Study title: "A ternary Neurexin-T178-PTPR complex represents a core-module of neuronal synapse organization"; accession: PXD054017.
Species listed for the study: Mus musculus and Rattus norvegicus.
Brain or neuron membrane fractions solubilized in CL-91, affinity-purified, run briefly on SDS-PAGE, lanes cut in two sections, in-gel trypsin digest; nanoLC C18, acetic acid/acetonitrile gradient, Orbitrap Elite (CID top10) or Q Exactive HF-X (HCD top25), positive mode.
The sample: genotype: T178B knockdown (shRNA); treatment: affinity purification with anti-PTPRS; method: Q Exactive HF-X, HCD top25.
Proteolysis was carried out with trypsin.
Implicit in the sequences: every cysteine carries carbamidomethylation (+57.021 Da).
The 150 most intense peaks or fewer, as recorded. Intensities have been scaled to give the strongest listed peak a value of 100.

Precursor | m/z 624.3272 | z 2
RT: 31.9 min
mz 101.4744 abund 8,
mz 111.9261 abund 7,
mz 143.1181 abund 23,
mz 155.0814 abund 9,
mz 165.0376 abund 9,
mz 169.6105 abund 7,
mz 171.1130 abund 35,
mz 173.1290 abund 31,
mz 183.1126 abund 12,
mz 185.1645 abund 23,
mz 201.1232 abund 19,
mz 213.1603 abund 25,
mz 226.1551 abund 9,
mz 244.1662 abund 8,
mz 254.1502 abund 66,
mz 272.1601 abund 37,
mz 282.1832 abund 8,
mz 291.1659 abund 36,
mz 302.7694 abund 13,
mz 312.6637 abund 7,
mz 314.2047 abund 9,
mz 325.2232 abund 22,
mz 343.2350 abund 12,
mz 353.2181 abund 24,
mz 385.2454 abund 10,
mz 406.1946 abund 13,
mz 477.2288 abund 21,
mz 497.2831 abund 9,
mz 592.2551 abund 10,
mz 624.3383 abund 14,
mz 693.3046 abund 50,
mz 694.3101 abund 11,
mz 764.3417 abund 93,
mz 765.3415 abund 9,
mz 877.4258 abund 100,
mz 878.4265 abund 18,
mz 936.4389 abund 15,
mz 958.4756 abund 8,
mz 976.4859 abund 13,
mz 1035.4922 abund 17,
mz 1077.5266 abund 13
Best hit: VATVLATDADSGK - 99%
Elemental formula: C52H90N14O21; Mass error: -0.5 ppm; Share of listed intensity explained: 80%; Backbone bonds with an ion: 9 of 12; Observed mass: 1246.640 Da; Residues the ladder does not order: V1-A2, S11-K13
Annotation: 143.12 a2, 171.11 b2, 173.13 internal TV-CO, 183.11 internal TV-H2O, 185.16 internal VL-CO, 201.12 internal TV, 213.16 internal VL, 244.17 a3, 254.15 b3-H2O, 272.16 b3, 291.17 y3, 314.20 internal TVL, 353.22 b4-H2O, 385.25 internal ATVL, 406.19 y4, 477.23 y5, 592.26 y6, 693.30 y7, 694.31 y7 isotope, 764.34 y8, 765.34 y8 isotope, 877.43 y9, 878.43 y9 isotope, 958.48 y10-H2O, 976.49 y10